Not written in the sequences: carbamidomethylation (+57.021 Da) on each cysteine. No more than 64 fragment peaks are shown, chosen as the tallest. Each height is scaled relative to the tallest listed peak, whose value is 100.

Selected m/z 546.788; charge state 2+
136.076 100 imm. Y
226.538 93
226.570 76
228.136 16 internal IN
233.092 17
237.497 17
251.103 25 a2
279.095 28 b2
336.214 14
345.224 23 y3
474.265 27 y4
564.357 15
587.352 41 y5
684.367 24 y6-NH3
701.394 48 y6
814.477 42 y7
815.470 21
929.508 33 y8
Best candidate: YDINLEIGR
Probability correct: 99%
Molecular formula: C48H77N13O16 | Calculated monoisotopic mass: 1091.5611 Da | Share of listed intensity explained: 62% | Cleavages seen: 6 of 8 | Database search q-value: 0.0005 | Protein: Outer membrane protein beta-barrel domain-containing protein (SAMN02745226_01554, A0A1M7T559) | Protein positions: 78-86 | Taxon: Fervidobacterium gondwanense | Neutral mass: 1091.561 Da

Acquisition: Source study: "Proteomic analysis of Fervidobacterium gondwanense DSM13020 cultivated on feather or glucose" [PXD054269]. Organism(s): Fervidobacterium gondwanense DSM 13020. Conditions of this sample: strain: DSM 13020; genome: CP126501. Cleaved with trypsin. Instrument | Orbitrap Exploris 480.